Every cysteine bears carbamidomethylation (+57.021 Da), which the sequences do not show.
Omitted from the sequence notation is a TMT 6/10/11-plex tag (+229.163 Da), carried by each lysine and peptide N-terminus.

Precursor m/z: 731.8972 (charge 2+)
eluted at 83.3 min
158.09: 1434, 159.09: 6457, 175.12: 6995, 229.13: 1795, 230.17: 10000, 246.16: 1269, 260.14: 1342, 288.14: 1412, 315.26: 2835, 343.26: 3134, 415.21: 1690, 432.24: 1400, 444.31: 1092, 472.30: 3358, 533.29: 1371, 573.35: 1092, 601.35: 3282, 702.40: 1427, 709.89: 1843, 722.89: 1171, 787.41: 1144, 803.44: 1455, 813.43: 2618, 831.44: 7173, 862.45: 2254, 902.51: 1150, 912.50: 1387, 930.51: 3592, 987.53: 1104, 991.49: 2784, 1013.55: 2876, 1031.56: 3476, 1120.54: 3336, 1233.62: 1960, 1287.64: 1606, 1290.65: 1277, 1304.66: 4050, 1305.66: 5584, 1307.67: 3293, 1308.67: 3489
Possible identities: {"LEEETVTWAR": "near certain"}
Modifications: only the fixed ones; Chemical formula: C62[13C]4H104N15[15N]O21; Mass error: +9.0 ppm; Share of listed intensity explained: 76%; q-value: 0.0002; Organism: Desulfitobacterium hafniense; Residues the ladder does not order: E4-T5
Peak assignments: 175.12 = y1, 246.16 = y2, 432.24 = y3, 533.29 = y4, 862.45 = y7, 991.49 = y8, 1120.54 = y9, 343.26 = b1, 472.30 = b2, 601.35 = b3, 831.44 = b5, 930.51 = b6, 1031.56 = b7, 158.09 = y1-NH3, 229.13 = y2-NH3, 415.21 = y3-NH3, 813.43 = b5-H2O, 912.50 = b6-H2O, 1013.55 = b7-H2O, 315.26 = a1, 444.31 = a2, 573.35 = a3, 803.44 = a5, 902.51 = a6, 722.89 = precursor-H2O(2+), 260.14 = internal TW-CO, 288.14 = internal TW, 159.09 = immonium W, 230.17 = whole tag

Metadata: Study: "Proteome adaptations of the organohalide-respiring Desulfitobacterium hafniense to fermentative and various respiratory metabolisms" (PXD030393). The biological source of the sample is Desulfitobacterium hafniense DCB-2. Sample details: strain: DCB-2; material: cells; extract: OFF-Gel peptide fraction; fraction: 01. Protease: trypsin. Measured on Orbitrap Fusion Lumos (HCD).